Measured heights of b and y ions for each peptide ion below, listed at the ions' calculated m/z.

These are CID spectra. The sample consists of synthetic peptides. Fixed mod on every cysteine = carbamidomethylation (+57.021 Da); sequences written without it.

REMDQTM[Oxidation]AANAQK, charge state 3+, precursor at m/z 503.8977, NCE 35
147.113[40] y1
209.099[2] b3^2
230.629[1] y4^2
266.148[8] y5^2
266.613[8] b4^2
275.171[59] y2
286.151[17] b2
301.666[52] y6^2
330.642[61] b5^2
346.208[86] y3
381.166[366] b6^2
417.191[154] b3
425.708[496] y8^2
454.684[501] b7^2
460.251[301] y4
489.737[110] y9^2
490.202[405] b8^2
525.721[153] b9^2
531.289[507] y5
532.218[263] b4
547.251[38] y10^2
582.742[68] b10^2
602.326[999] y6
612.771[10] y11^2
618.261[337] b11^2
660.277[389] b5
677.292[9] y12^2
682.290[676] b12^2
749.361[403] y7
761.325[228] b6
850.409[55] y8
908.360[42] b7
978.467[1] y9
979.397[11] b8
1050.434[14] b9
1164.477[1] b10
1235.514[1] b11

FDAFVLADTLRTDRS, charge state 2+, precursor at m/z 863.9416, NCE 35
262.151[39] y2
263.103[16] b2
334.140[36] b3
377.178[8] y3
424.733[104] y7^2
478.226[19] y4
481.208[22] b4
482.246[13] y8^2
574.307[23] y10^2
580.277[19] b5
623.841[12] y11^2
625.332[2] b11^2
634.327[6] y5
693.361[18] b6
697.375[10] y12^2
732.894[999] y13^2
733.370[999] b13^2
747.411[18] y6
764.398[14] b7
790.407[26] y14^2
811.420[133] b14^2
848.458[122] y7
879.425[19] b8
963.485[12] y8
980.472[6] b9
1034.522[8] y9
1093.556[2] b10
1147.607[11] y10
1246.675[3] y11
1249.658[18] b11
1350.705[6] b12
1393.743[2] y12
1465.732[123] b13

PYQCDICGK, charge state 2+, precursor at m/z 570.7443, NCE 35
204.134[50] y2
239.128[5] y4^2
261.123[319] b2
364.165[289] y3
389.182[213] b3
477.249[313] y4
522.218[255] y8^2
549.213[248] b4
592.276[120] y5
664.240[233] b5
752.307[456] y6
777.324[153] b6
880.365[999] y7
937.354[86] b7
994.376[82] b8
1043.428[200] y8

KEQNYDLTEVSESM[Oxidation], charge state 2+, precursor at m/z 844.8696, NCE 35
253.085[112] y2
258.145[2] b2
382.128[38] y3
386.203[16] b3
446.214[2] b7^2
469.160[351] y4
500.246[18] b4
561.259[7] b9^2
568.228[195] y5
610.793[13] b10^2
654.309[21] b11^2
663.310[140] b5
697.271[155] y6
718.831[12] b12^2
762.347[133] b13^2
778.337[138] b6
798.319[263] y7
891.421[328] b7
911.403[90] y8
992.468[300] b8
1026.430[117] y9
1121.511[357] b9
1189.493[39] y10
1220.579[999] b10
1303.536[29] y11
1307.611[159] b11
1431.594[14] y12
1436.654[277] b12
1523.686[96] b13
1560.637[2] y13

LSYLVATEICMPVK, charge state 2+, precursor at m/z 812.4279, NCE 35
246.181[9] y2
343.234[314] y3
364.187[110] b3
474.274[447] y4
477.271[149] b4
489.243[21] y8^2
574.296[62] y10^2
576.339[262] b5
634.305[635] y5
647.376[229] b6
712.370[174] y12^2
747.389[875] y6
748.424[300] b7
876.432[486] y7
877.467[382] b8
977.479[644] y8
990.551[270] b9
1048.517[999] y9
1147.585[390] y10
1150.581[379] b10
1260.669[69] y11
1281.622[375] b11
1378.675[3] b12
1477.743[262] b13
1510.764[1] y13

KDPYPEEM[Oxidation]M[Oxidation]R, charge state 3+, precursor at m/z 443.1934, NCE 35
171.095[3] b3^2
175.119[27] y1
235.099[26] y3^2
244.129[44] b2
252.626[17] b4^2
299.620[142] y4^2
301.153[233] b5^2
322.154[74] y2
341.182[29] b3
364.141[8] y5^2
365.674[393] b6^2
412.667[523] y6^2
430.195[187] b7^2
469.190[216] y3
494.199[35] y7^2
503.713[81] b8^2
504.245[999] b4
542.726[44] y8^2
577.231[24] b9^2
598.232[499] y4
600.239[58] y9^2
601.298[38] b5
727.275[89] y5
730.341[102] b6
824.328[23] y6
859.383[11] b7

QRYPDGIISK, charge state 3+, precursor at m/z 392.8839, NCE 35
143.087[28] b2^2
147.113[69] y1
174.118[51] y3^2
224.619[27] b3^2
230.660[34] y4^2
234.145[123] y2
259.171[41] y5^2
273.145[10] b4^2
285.167[40] b2
316.684[10] y6^2
330.659[256] b5^2
347.229[999] y3
359.169[73] b6^2
365.211[136] y7^2
415.711[181] b7^2
448.230[111] b3
460.313[73] y4
472.253[37] b8^2
515.769[44] b9^2
517.334[367] y5
524.793[107] y9^2
545.283[12] b4
632.361[74] y6
660.310[38] b5
717.331[47] b6
729.414[20] y7
830.416[17] b7
892.477[4] y8
943.500[1] b8

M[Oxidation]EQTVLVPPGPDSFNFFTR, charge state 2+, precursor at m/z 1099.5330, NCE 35
405.144[15] b3
423.235[4] y3
506.192[5] b4
570.303[3] y4
605.260[8] b5
642.804[2] y11^2
684.346[3] y5
691.330[7] y12^2
718.344[38] b6
740.865[1] y13^2
817.412[159] b7
831.415[1] y6
897.465[1] y16^2
914.465[2] b8
918.447[8] y7
961.494[1] y17^2
1011.518[1] b9
1026.015[1] y18^2
1068.539[2] b10
1130.526[3] y9
1187.548[16] y10
1280.619[2] b12
1284.601[13] y11
1381.654[999] y12
1480.722[33] y13
1593.806[26] y14
1628.762[1] b15
1692.874[3] y15
1775.831[1] b16
1793.922[2] y16
1921.981[1] y17
1922.899[1] b17